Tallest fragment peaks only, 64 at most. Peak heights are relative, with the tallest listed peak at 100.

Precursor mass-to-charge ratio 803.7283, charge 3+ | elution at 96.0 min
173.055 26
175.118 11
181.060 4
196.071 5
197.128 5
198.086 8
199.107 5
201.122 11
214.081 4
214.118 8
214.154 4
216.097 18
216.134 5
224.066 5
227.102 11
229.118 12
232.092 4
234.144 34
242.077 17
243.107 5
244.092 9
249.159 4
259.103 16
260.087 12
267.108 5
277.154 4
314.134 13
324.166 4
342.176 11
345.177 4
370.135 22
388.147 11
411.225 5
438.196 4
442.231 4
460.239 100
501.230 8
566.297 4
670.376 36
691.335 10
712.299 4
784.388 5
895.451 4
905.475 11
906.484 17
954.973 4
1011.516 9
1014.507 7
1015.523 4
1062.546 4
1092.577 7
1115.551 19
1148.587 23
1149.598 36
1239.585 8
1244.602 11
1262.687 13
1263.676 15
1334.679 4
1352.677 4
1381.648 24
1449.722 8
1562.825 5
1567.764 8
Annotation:
b2: 173.055
int. SQ-H2O: 198.086
int. EP-CO: 199.107
int. LS: 201.122
int. SQ: 216.097
y2-H2O: 216.134
int. EP: 227.102
int. LD: 229.118
a3: 232.092
y2: 234.144
b3-H2O: 242.077
b3: 260.087
int. HE: 267.108
int. PES: 314.134
int. SVH: 324.166
y3-H2O: 345.177
b4-H2O: 370.135
b4: 388.147
y4-H2O: 442.231
y4: 460.239
b5: 501.230
y6: 670.376
y12 2+: 691.335
y14 2+: 784.388
y17 2+: 954.973
y18 2+: 1011.516
y9: 1014.507
y10: 1115.551
y11: 1244.602
y12: 1381.648
y14: 1567.764
Sequences that fit:
1. DGSQLDLLSVHETSQEPLPESK | high
Theoretical neutral mass: 2408.1707 Da; Mass error: -3.2 ppm; Bonds covered: 12 of 21; Order taken from the database: D1-G2, D6-L8, S9-V10, S14-E16, P17-L18, P19-E20, S21-K22

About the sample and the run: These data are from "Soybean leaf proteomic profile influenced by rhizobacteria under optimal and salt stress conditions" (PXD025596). Species: Glycine max. Sample conditions: material: leaf; setting: growth chamber, vermiculite; time: 28 days after planting. Digest: trypsin. Run on Q Exactive HF.